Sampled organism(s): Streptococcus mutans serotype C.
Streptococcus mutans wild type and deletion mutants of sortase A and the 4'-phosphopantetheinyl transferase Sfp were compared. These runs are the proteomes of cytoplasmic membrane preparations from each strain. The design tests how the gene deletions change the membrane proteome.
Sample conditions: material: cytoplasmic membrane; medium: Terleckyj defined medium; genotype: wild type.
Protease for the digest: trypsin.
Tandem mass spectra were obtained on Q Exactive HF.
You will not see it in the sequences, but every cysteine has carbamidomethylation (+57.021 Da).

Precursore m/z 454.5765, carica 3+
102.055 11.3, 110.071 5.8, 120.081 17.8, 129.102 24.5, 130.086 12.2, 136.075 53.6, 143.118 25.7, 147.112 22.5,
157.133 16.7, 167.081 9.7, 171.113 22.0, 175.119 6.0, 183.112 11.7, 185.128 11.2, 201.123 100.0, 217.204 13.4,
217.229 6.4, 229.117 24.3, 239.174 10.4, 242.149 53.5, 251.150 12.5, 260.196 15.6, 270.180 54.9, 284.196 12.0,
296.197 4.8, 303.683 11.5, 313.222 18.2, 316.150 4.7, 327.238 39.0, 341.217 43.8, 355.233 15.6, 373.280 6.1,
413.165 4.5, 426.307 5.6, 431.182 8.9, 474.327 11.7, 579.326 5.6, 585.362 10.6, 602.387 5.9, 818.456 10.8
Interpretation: DLSDISEQTLLK
Probability: 0.99
PTMs: none
Elemental formula: C58H100N14O23
Theoretical neutral mass: 1360.7086 Da
Matched intensity: 35%
Bond coverage: 8 of 11
Protein: Aminoacyltransferase FemA (IGS65_004445, A0AAX1K4X7)
Position in protein: 156-167
Organism: Streptococcus mutans
Observed mass: 1360.708 Da
Residues the ladder does not order: D1-L2, D4-I5, S6-E7
Peak annotations:
| m/z | ion |
|---|---|
| 102.055 | Imm-E |
| 129.102 | y1-H2O |
| 130.086 | y1-NH3 |
| 147.112 | y1 |
| 201.123 | a2 |
| 229.117 | b2 |
| 260.196 | y2 |
| 316.150 | b3 |
| 373.280 | y3 |
| 413.165 | b4-H2O |
| 474.327 | y4 |
| 585.362 | y5-NH3 |
| 602.387 | y5 |
| 818.456 | y7 |